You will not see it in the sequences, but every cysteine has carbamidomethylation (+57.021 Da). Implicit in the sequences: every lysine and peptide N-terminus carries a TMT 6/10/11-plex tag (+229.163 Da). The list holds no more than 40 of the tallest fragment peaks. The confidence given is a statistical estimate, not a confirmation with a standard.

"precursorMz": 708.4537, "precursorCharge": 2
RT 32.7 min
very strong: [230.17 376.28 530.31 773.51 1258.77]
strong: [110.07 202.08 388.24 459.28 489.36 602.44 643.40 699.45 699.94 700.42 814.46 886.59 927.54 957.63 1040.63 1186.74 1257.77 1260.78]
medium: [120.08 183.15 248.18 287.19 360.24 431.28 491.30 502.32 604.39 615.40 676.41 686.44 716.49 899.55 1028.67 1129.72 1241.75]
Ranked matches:
#1 GTAAIGNLIK (0.99)
Modifications: only the fixed ones; Molecular formula: C58[13C]8H116N14[15N]2O17; Error: +1.1 ppm; Bond coverage: 9 of 9; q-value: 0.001; Residues the ladder does not order: none
Ion assignments:
m/z 230.17: intact tag
m/z 287.19: b1
m/z 360.24: a2
m/z 376.28: y1
m/z 388.24: b2
m/z 431.28: a3
m/z 459.28: b3
m/z 489.36: y2
m/z 502.32: a4
m/z 530.31: b4
m/z 602.44: y3
m/z 615.40: a5
m/z 643.40: b5
m/z 699.45: precursor-18^2
m/z 699.94: precursor-17^2
m/z 700.42: b6
m/z 716.49: y4
m/z 773.51: y5
m/z 814.46: b7
m/z 886.59: y6
m/z 899.55: a8
m/z 927.54: b8
m/z 957.63: y7
m/z 1028.67: y8
m/z 1040.63: b9
m/z 1129.72: y9

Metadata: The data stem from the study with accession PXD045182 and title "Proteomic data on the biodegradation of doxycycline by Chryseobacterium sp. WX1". This sample is of Chryseobacterium sp. P567 origin. Digest: trypsin. Instrument = Orbitrap Exploris 480; fragmentation = HCD.